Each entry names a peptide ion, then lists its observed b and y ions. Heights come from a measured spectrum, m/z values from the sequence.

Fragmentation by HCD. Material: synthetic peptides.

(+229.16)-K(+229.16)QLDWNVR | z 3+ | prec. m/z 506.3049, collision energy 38
- 175.119 | 58 [y1]
- 274.187 | 5 [y2]
- 294.218 | 16 [b1++]
- 358.247 | 16 [b2++]
- 388.230 | 4 [y3]
- 414.789 | 6 [b3++]
- 472.302 | 100 [b4++]
- 565.342 | 17 [b5++]
- 574.310 | 67 [y4]
- 587.428 | 4 [b1]
- 622.364 | 47 [b6++]
- 671.898 | 15 [b7++]
- 689.337 | 9 [y5]
- 715.487 | 2 [b2]
- 802.421 | 4 [y6]
- 930.479 | 9 [y7]
- 943.598 | 2 [b4]
- 1129.677 | 1 [b5]

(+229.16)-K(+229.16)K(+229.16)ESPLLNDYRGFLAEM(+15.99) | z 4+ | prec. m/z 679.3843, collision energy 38
- 166.053 | 100 [y1]
- 294.218 | 4 [b1++]
- 295.096 | 6 [y2]
- 358.581 | 4 [b3+++]
- 366.133 | 3 [y3]
- 387.592 | 11 [b4+++]
- 457.637 | 20 [b6+++]
- 472.847 | 5 [b2++]
- 495.332 | 9 [b7+++]
- 533.346 | 4 [b8+++]
- 537.368 | 20 [b3++]
- 571.689 | 12 [b9+++]
- 580.884 | 20 [b4++]
- 587.428 | 5 [b1]
- 629.410 | 3 [b5++]
- 678.077 | 8 [b11+++]
- 685.952 | 24 [b6++]
- 697.084 | 6 [b12+++]
- 742.494 | 10 [b7++]
- 746.107 | 33 [b13+++]
- 783.801 | 41 [b14+++]
- 799.516 | 9 [b8++]
- 807.480 | 24 [b15+++]
- 850.495 | 16 [b16+++]
- 857.029 | 59 [b9++]
- 1118.656 | 8 [b13++]

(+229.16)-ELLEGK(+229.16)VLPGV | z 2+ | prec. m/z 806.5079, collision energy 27
- 272.160 | 7 [y3]
- 359.213 | 3 [b1]
- 385.245 | 2 [y4]
- 472.297 | 3 [b2]
- 564.855 | 2 [b6++]
- 585.381 | 2 [b3]
- 614.389 | 14 [b7++]
- 670.931 | 100 [b8++]
- 714.424 | 3 [b4]
- 719.458 | 2 [b9++]
- 747.968 | 3 [b10++]
- 898.592 | 4 [y7]
- 1027.635 | 2 [y8]
- 1140.719 | 1 [y9]
- 1227.771 | 2 [b7]
- 1253.803 | 1 [y10]
- 1340.855 | 3 [b8]

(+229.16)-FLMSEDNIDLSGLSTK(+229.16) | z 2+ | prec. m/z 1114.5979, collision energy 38
- 376.276 | 47 [y1]
- 377.239 | 100 [b1]
- 477.323 | 35 [y2]
- 490.323 | 79 [b2]
- 564.355 | 49 [y3]
- 621.363 | 45 [b3]
- 677.440 | 11 [y4]
- 708.395 | 19 [b4]
- 734.461 | 30 [y5]
- 821.493 | 31 [y6]
- 837.438 | 15 [b5]
- 934.577 | 35 [y7]
- 952.465 | 39 [b6]
- 1049.604 | 19 [y8]
- 1066.508 | 24 [b7]
- 1162.688 | 5 [y9]
- 1179.592 | 8 [b8]
- 1276.731 | 10 [y10]
- 1294.619 | 27 [b9]
- 1391.758 | 5 [y11]
- 1407.703 | 4 [b10]
- 1494.735 | 3 [b11]
- 1520.801 | 2 [y12]
- 1551.756 | 2 [b12]
- 1607.833 | 4 [y13]
- 1664.840 | 1 [b13]
- 1738.873 | 2 [y14]
- 1851.957 | 2 [y15]

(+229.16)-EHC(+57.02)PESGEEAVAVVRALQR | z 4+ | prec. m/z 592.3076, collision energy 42
- 175.119 | 39 [y1]
- 248.639 | 19 [b2++]
- 303.178 | 4 [y2]
- 328.655 | 34 [b3++]
- 359.213 | 80 [b1]
- 371.738 | 2 [y6++]
- 377.181 | 2 [b4++]
- 416.262 | 4 [y3]
- 421.272 | 3 [y7++]
- 441.702 | 9 [b5++]
- 456.791 | 9 [y8++]
- 485.219 | 2 [b6++]
- 487.299 | 12 [y4]
- 496.272 | 100 [b2]
- 506.325 | 8 [y9++]
- 513.729 | 2 [b7++]
- 541.843 | 27 [y10++]
- 578.251 | 3 [b8++]
- 606.365 | 20 [y11++]
- 642.772 | 2 [b9++]
- 656.302 | 30 [b3]
- 670.886 | 6 [y12++]
- 678.290 | 1 [b10++]
- 699.397 | 21 [y13++]
- 742.468 | 1 [y6]
- 742.913 | 46 [y14++]
- 807.434 | 14 [y15++]
- 841.537 | 1 [y7]
- 855.960 | 14 [y16++]
- 882.398 | 1 [b5]
- 912.574 | 2 [y8]
- 1011.642 | 1 [y9]

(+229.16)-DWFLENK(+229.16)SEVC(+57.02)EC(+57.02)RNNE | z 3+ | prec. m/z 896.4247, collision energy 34
- 148.060 | 15 [y1]
- 262.103 | 2 [y2]
- 345.197 | 100 [b1]
- 376.146 | 2 [y3]
- 531.276 | 29 [b2]
- 678.345 | 32 [b3]
- 692.278 | 27 [y5]
- 696.390 | 14 [b7++]
- 739.906 | 7 [b8++]
- 791.429 | 19 [b4]
- 804.427 | 25 [b9++]
- 821.321 | 4 [y6]
- 827.380 | 4 [y11++]
- 853.961 | 9 [b10++]
- 884.401 | 17 [y12++]
- 920.472 | 19 [b5]
- 933.977 | 5 [b11++]
- 948.922 | 6 [y13++]
- 981.351 | 9 [y7]
- 998.498 | 11 [b12++]
- 1005.465 | 7 [y14++]
- 1034.514 | 5 [b6]
- 1078.513 | 5 [b13++]
- 1078.999 | 9 [y15++]
- 1080.420 | 11 [y8]
- 1172.038 | 13 [y16++]
- 1209.462 | 3 [y9]
- 1296.494 | 12 [y10]

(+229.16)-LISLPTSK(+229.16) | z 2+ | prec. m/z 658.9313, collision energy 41
- 331.208 | 2 [y4++]
- 343.254 | 91 [b1]
- 376.276 | 21 [y1]
- 456.338 | 47 [b2]
- 463.308 | 25 [y2]
- 543.370 | 77 [b3]
- 564.355 | 10 [y3]
- 656.454 | 21 [b4]
- 661.408 | 100 [y4]
- 774.492 | 11 [y5]
- 854.555 | 1 [b6]
- 861.524 | 16 [y6]
- 974.608 | 9 [y7]

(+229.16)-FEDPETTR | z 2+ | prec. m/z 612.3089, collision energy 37
- 175.119 | 20 [y1]
- 276.167 | 2 [y2]
- 377.214 | 10 [y3]
- 506.281 | 11 [b2]
- 621.308 | 100 [b3]
- 718.361 | 5 [b4]
- 847.404 | 15 [b5]
- 948.451 | 3 [b6]

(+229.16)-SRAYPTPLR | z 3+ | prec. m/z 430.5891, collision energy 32
- 175.119 | 77 [y1]
- 193.132 | 3 [y3++]
- 237.155 | 24 [b2++]
- 272.674 | 9 [b3++]
- 288.203 | 2 [y2]
- 292.182 | 10 [y5++]
- 317.202 | 3 [b1]
- 354.206 | 27 [b4++]
- 373.713 | 1 [y6++]
- 385.256 | 50 [y3]
- 402.732 | 6 [b5++]
- 453.256 | 100 [b6++]
- 473.303 | 2 [b2]
- 486.303 | 21 [y4]
- 501.782 | 16 [b7++]
- 558.324 | 40 [b8++]
- 583.356 | 96 [y5]
- 707.404 | 6 [b4]
- 746.420 | 16 [y6]
- 817.457 | 15 [y7]
- 905.504 | 10 [b6]

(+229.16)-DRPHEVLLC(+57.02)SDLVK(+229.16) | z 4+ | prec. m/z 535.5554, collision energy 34
- 238.176 | 2 [y2++]
- 294.718 | 2 [y3++]
- 345.197 | 3 [b1]
- 359.540 | 1 [b7+++]
- 376.276 | 100 [y1]
- 432.730 | 7 [b5++]
- 475.344 | 76 [y2]
- 482.264 | 22 [b6++]
- 501.298 | 1 [b2]
- 538.806 | 67 [b7++]
- 588.428 | 14 [y3]
- 595.348 | 66 [b8++]
- 675.364 | 12 [b9++]
- 703.455 | 5 [y4]
- 718.880 | 4 [b10++]
- 776.393 | 98 [b11++]
- 790.487 | 4 [y5]
- 832.935 | 5 [b12++]